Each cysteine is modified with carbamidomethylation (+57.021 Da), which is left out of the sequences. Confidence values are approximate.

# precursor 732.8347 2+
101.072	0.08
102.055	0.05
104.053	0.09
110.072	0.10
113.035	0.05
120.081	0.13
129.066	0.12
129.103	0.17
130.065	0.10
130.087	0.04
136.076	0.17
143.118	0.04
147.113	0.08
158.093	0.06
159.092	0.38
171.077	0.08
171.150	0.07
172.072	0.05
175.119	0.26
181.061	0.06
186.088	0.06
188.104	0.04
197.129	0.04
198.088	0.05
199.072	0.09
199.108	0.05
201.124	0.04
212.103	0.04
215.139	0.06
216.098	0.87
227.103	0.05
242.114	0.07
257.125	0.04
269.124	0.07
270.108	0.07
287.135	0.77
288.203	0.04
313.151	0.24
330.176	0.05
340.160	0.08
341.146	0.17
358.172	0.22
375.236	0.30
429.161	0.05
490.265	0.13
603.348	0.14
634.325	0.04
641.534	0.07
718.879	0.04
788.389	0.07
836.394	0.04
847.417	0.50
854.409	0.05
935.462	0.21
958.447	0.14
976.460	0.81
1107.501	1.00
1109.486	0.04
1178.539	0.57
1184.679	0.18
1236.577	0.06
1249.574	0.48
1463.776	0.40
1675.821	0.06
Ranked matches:
1. TNAAMEDELDSLR, probability 99%
Molecular formula: C58H97N17O25S
Mass error: -0.9 ppm
Intensity explained: 67%
Bond coverage: 10 of 12
Source protein: Antigenic protein, putative (Tb04.29M18.750, Q583I6)
Taxon: Trypanosoma brucei
Neutral mass: 1463.655 Da
Peaks accounted for: 102.055: immonium E | 104.053: immonium M | 158.093: y1-NH3 | 175.119: y1 | 186.088: NA internal | 188.104: a2 | 198.088: b2-H2O | 199.072: b2-NH3 | 201.124: SL internal | 216.098: b2 | 257.125: NAA internal | 269.124: b3-H2O | 270.108: b3-NH3 | 287.135: b3 | 288.203: y2 | 330.176: a4 | 340.160: b4-H2O | 341.146: b4-NH3 | 358.172: b4 | 375.236: y3 | 490.265: y4 | 603.348: y5 | 847.417: y7 | 958.447: y8-H2O | 976.460: y8 | 1107.501: y9 | 1178.539: y10 | 1249.574: y11

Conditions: Biological source: Trypanosoma brucei. Sample details: material: cells; time: bloodstream form. The digest was prepared with trypsin. Instrument for these spectra: Q Exactive. The software merged each recognised isotope cluster into one peak at charge 1.